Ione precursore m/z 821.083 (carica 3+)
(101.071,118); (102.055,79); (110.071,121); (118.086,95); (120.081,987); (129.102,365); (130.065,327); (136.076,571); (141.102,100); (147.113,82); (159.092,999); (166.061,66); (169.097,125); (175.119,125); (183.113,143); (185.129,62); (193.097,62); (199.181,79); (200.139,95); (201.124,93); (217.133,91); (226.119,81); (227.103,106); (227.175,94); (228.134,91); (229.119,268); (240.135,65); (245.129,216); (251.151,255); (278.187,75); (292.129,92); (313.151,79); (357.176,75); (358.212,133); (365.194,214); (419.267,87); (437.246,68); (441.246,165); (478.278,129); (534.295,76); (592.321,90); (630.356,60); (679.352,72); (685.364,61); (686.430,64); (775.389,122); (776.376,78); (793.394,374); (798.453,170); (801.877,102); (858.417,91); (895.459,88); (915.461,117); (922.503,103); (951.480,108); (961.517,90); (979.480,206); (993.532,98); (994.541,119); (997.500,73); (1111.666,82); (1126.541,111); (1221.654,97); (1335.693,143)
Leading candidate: LHNLNSNWFPAGSKPFIYQEV [confident, 99%]
Modifications: none; Elemental formula: C116H165N29O31; Share of listed intensity explained: 67%; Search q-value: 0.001
Fragment ions:
y1: 118.086
y7: 895.459
y12: 1335.693
b2: 251.151
b3: 365.194
b4: 478.278
b5: 592.321
b6: 679.352
b7: 793.394
b8: 979.480
b9: 1126.541
y2-18: 229.119
y3-18: 357.176
b7-18: 775.389
b7-17: 776.376
a8: 951.480
PA-28 internal: 141.102
PA internal: 169.097
NL-28 internal: 200.139
FP-28 internal: 217.133
PAG internal: 226.119
NL internal: 228.134
FP internal: 245.129
YQ internal: 292.129
PAGS internal: 313.151
PFI internal: 358.212
PAGSK internal: 441.246
imm Q: 101.071
imm E: 102.055
imm H: 110.071
imm F: 120.081
imm Y: 136.076
imm W: 159.092

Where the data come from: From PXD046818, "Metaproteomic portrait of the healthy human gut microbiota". Recorded for this sample: organism: human gut metagenome; material: feces; clinical group: healthy. Proteolysis: trypsin. Fragmentation was carried out by HCD, with orbitrap as the instrument.